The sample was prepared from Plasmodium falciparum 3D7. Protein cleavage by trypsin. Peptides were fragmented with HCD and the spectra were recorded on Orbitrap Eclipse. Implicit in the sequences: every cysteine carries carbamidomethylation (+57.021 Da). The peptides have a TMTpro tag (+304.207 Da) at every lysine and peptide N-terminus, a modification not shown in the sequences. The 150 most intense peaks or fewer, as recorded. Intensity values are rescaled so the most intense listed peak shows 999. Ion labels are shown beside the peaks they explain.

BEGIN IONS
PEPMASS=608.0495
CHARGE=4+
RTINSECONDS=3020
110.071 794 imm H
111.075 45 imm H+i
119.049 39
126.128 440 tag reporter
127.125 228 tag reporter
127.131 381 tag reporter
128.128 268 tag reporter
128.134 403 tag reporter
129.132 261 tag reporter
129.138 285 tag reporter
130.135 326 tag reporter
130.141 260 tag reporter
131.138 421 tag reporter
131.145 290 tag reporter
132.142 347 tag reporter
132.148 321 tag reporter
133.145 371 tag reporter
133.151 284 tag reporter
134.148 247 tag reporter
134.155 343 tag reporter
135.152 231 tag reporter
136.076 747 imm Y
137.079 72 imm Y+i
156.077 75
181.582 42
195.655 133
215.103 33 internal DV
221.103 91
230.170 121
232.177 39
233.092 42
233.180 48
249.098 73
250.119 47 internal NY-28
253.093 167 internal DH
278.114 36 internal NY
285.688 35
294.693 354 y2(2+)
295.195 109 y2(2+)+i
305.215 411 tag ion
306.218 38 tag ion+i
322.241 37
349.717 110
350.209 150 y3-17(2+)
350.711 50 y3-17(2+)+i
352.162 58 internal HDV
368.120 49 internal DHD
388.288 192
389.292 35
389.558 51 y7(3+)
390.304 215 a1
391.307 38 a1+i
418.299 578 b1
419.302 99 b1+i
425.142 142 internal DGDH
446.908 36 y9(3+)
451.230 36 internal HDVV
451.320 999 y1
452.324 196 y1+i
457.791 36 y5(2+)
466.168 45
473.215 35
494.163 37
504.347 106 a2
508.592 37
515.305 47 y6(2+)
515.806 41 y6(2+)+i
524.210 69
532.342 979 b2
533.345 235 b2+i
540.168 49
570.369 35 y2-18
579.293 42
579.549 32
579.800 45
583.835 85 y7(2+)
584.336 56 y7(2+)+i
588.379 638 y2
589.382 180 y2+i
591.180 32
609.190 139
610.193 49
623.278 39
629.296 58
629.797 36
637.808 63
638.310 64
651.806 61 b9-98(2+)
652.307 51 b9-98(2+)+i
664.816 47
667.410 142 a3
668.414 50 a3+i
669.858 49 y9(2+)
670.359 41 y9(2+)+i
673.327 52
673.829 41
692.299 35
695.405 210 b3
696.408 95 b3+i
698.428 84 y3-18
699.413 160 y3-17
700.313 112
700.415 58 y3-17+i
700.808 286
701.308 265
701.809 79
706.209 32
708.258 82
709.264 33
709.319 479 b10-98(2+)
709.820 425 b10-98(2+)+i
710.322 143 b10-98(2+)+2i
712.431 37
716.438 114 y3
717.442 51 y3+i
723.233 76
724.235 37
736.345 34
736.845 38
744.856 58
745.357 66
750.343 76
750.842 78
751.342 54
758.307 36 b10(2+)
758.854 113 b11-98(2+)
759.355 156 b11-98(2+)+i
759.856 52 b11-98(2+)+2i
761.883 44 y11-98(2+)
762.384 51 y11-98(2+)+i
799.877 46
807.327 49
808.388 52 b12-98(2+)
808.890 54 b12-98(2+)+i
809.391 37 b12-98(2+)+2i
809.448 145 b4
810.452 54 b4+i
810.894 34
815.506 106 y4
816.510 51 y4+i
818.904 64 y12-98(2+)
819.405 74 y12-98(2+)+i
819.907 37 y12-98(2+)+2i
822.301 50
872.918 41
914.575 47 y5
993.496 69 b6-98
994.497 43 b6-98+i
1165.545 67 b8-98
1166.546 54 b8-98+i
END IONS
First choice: INYNS[Phospho]DGDHDVVQHK
Confidence: 99%
PTMs: phosphorylation on S5
Formula: C89[13C]14H160N25[15N]4O36P
Precursor error: +0.8 ppm
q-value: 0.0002
Taxon: Plasmodium falciparum
Precursor neutral mass: 2428.169 Da